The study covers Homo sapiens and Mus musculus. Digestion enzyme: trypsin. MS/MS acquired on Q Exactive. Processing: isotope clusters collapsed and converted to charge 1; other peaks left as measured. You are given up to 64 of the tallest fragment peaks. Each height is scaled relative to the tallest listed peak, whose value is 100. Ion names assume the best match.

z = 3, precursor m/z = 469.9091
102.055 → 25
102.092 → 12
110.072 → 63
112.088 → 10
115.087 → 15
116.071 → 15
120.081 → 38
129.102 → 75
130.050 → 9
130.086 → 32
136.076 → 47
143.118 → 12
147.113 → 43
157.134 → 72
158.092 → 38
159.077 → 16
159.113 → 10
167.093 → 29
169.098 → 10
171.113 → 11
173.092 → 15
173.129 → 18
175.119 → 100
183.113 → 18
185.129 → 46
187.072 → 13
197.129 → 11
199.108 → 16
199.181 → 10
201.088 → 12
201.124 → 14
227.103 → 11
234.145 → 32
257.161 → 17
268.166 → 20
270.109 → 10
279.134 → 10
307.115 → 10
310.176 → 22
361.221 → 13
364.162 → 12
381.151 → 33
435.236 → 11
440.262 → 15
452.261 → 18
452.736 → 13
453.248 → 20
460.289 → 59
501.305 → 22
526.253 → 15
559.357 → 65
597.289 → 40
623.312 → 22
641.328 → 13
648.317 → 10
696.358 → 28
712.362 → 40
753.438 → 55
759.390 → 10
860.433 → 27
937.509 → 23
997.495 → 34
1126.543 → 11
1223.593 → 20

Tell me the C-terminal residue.
Lysine, i.e. K.

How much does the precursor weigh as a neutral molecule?
1406.705 Da, the result of (m/z minus 1.00728) times 3.

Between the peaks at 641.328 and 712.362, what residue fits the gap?
The separation is 71.034, consistent with alanine (A) at residue mass 71.037.

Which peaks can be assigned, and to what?
129.102 (y1-H2O+), 136.076 (imm(Y)), 147.113 (y1+), 597.289 (y5+), 712.362 (b7+), 997.495 (y9+), 130.086 (y1-NH3+), 696.358 (y6+), 102.055 (imm(E)), 623.312 (b6-H2O+), 310.176 (y2+), 526.253 (y4+), 641.328 (b6+)

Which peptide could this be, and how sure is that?
KPNAETAVASEYK, probability 0.99